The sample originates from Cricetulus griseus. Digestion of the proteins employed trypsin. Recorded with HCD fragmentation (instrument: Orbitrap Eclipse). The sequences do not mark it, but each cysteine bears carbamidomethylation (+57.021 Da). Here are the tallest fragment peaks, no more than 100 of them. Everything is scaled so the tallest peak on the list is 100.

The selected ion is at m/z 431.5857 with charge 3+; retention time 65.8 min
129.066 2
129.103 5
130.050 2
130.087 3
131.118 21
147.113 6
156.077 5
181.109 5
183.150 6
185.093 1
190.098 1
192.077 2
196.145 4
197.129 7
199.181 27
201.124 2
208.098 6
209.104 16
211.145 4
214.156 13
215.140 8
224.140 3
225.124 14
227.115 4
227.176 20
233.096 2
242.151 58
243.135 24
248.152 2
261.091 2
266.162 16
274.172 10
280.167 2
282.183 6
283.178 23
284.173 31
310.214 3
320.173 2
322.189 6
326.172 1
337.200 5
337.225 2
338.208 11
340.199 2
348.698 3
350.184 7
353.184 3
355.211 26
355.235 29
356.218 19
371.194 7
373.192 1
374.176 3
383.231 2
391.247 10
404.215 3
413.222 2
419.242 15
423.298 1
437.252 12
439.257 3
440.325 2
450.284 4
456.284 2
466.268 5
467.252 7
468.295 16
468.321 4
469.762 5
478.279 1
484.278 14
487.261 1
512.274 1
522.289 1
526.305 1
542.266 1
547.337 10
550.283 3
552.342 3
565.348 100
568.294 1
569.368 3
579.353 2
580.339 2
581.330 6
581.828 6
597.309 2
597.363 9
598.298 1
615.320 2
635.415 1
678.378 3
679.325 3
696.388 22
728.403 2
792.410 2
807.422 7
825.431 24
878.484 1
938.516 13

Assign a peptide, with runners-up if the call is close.
LQILEMPLAHK (very high)

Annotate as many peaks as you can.
129.103 is y1-H2O, 130.087 is y1-NH3, 147.113 is y1, 181.109 is int AH-CO, 183.150 is int PL-CO, 199.181 is int IL-CO, 209.104 is int AH, 211.145 is int PL, 214.156 is a2, 215.140 is int LE-CO, 224.140 is b2-H2O, 225.124 is b2-NH3, 227.176 is int IL, 233.096 is int EM-CO, 242.151 is b2, 243.135 is int LE, 261.091 is int EM, 266.162 is y2-H2O, 282.183 is int PLA, 283.178 is y5++, 284.173 is y2, 322.189 is int LAH, 337.200 is y3-H2O, 337.225 is b3-H2O, 338.208 is b3-NH3, 348.698 is y6++, 355.211 is y3, 355.235 is b3, 356.218 is int ILE, 374.176 is int LEM, 404.215 is y7-H2O++, 413.222 is y7++, 419.242 is int PLAH, 440.325 is a4, 450.284 is y4-H2O, 468.295 is y4, 468.321 is b4, 469.762 is y8++, 484.278 is int QILE, 487.261 is int ILEM, 526.305 is y9++, 565.348 is y5, 569.368 is a5, 579.353 is b5-H2O, 580.339 is b5-NH3, 581.330 is y10-H2O++, 581.828 is y10-H2O++ isotope, 597.363 is b5, 696.388 is y6, 728.403 is b6, 807.422 is y7-H2O, 825.431 is y7, 938.516 is y8

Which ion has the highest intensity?
m/z 565.348 corresponds to y5, i.e. the last 5 residues (PLAHK), charge 1+.

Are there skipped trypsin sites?
Zero.